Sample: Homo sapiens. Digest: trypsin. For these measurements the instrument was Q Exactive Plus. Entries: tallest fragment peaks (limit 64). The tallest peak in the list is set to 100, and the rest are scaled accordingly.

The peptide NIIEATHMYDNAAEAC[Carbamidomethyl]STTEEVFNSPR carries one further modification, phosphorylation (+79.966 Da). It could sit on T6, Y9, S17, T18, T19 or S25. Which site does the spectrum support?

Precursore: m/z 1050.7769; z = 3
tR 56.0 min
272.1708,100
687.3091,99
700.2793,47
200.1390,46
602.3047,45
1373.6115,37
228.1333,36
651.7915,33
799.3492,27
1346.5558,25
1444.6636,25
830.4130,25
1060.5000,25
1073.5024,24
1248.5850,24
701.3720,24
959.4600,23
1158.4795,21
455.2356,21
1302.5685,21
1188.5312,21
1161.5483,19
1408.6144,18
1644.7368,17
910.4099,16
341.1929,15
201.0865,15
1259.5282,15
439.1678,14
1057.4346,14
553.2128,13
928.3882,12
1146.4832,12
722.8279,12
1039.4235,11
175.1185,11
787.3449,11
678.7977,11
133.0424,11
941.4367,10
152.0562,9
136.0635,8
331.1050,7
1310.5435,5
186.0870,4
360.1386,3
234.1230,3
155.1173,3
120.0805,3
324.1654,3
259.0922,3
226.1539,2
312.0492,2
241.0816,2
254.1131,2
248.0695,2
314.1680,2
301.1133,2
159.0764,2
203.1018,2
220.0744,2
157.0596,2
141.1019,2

Placement on S25 fits y3 at 439.1678, y5 at 700.2793 and y6 at 799.3492; placement on T19 does not. Ion evidence (y5 at 700.2793, y6 at 799.3492 and y9 at 1158.4795) fits S25, not T18. y5 at 700.2793, y6 at 799.3492 and y9 at 1158.4795 can be explained by S25 but not by S17. Site assignment: S25 (NIIEATHMYDNAAEAC[Carbamidomethyl]STTEEVFNS[Phospho]PR).

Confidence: secure
Peak annotations:
imm. F	120.0805
imm. C(cam)	133.0424
y1	175.1185
int NA	186.0870
a2	200.1390
int EA	201.0865
int TT	203.1018
int C[Carbamidomethyl]S-CO	220.0744
b2	228.1333
int EE-H2O	241.0816
int C[Carbamidomethyl]S	248.0695
int EE	259.0922
y2	272.1708
int DNA	301.1133
int IEA	314.1680
y3-H3PO4	341.1929
int TEE	360.1386
y3	439.1678
y4-H3PO4	455.2356
y4	553.2128
y5-H3PO4	602.3047
b11++	651.7915
b12-NH3++	678.7977
b12++	687.3091
y5	700.2793
y6-H3PO4	701.3720
b13++	722.8279
b14++	787.3449
y6	799.3492
y7-H3PO4	830.4130
y7	928.3882
y8-H3PO4	959.4600
y8	1057.4346
y9-H3PO4	1060.5000
b9	1073.5024
y9	1158.4795
y10-H3PO4	1161.5483
b10	1188.5312
y11-H3PO4	1248.5850
y10	1259.5282
b11	1302.5685
y11	1346.5558
b12	1373.6115
y12-H3PO4	1408.6144
b13	1444.6636
b15	1644.7368